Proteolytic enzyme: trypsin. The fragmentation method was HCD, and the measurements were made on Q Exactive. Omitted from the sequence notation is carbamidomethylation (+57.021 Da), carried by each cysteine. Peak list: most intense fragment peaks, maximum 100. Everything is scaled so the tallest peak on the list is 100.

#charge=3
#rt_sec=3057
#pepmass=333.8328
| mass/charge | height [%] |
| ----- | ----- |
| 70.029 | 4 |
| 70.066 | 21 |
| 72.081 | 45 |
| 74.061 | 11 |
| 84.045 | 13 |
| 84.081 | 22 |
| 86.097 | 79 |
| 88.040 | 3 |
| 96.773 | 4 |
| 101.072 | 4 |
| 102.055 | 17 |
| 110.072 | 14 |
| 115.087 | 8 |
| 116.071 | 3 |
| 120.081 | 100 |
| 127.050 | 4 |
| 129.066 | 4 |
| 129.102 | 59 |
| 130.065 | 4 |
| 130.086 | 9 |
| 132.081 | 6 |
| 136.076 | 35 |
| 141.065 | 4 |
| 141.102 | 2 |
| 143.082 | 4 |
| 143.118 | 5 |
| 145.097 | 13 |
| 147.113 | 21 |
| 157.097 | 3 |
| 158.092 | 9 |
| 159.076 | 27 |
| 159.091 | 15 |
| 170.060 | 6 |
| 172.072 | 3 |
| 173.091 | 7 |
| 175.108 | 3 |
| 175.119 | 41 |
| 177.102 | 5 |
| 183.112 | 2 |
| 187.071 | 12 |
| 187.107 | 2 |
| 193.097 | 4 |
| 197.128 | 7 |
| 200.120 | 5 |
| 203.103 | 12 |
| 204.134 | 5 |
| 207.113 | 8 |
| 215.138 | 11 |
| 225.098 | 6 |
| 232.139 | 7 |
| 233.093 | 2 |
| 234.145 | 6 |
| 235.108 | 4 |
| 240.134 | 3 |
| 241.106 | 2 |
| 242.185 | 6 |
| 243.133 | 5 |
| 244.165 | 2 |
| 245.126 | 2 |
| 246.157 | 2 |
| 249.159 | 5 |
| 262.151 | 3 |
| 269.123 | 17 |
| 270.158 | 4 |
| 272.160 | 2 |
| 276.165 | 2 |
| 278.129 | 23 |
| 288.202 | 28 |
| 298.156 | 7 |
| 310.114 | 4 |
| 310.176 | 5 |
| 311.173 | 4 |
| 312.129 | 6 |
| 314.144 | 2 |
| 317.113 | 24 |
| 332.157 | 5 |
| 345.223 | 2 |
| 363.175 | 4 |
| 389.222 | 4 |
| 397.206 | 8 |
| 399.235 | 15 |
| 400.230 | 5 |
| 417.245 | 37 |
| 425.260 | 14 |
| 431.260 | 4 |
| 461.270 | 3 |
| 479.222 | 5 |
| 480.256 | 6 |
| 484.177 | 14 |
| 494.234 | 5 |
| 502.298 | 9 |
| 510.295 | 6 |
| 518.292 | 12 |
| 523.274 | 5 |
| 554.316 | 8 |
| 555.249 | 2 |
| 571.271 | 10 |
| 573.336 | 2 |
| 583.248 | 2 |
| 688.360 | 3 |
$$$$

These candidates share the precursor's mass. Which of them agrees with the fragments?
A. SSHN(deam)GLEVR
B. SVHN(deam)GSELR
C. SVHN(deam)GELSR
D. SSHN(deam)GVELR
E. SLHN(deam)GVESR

SSHN(deam)GVELR, choice D. Matches (b and y ions) = 5 for A, 5 for B, 3 for C, 8 for D and 2 for E.

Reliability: confident
Fragment assignments: 175.12 [y1]; 288.20 [y2]; 417.25 [y3]; 573.34 [y5]; 688.36 [y6]; 312.13 [b3]; 484.18 [b5]; 583.25 [b6]; 158.09 [y1-NH3]; 399.24 [y3-H2O]; 200.12 [y3-H2O++]; 555.25 [a6]; 310.11 [internal-HN(deam)G]; 72.08 [V immonium]; 84.05 [E-H2O immonium]; 86.10 [L/I immonium]; 102.06 [E immonium]; 110.07 [H immonium]